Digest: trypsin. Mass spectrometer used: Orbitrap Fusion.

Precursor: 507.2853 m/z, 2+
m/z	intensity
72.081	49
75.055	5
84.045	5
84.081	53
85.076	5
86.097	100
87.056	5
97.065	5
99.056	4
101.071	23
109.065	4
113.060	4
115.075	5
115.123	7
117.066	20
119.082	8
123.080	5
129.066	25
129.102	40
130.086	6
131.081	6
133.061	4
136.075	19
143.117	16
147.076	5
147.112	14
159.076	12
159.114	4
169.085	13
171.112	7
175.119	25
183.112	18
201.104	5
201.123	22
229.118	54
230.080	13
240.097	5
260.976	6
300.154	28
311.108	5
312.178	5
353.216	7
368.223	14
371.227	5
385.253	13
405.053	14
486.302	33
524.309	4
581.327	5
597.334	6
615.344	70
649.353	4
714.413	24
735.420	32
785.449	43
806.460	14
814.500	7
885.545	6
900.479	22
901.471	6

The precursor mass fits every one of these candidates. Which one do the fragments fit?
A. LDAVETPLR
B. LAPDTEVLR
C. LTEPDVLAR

Selected: A, LDAVETPLR.

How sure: very high
Fragment annotation: 175.119 is y_1; 385.253 is y_3; 486.302 is y_4; 615.344 is y_5; 714.413 is y_6; 785.449 is y_7; 900.479 is y_8; 229.118 is b_2; 300.154 is b_3; 597.334 is y_5-H2O; 201.123 is a_2; 143.117 is internal-AV-CO; 171.112 is internal-AV; 72.081 is immonium V; 84.045 is immonium E-H2O; 86.097 is immonium L/I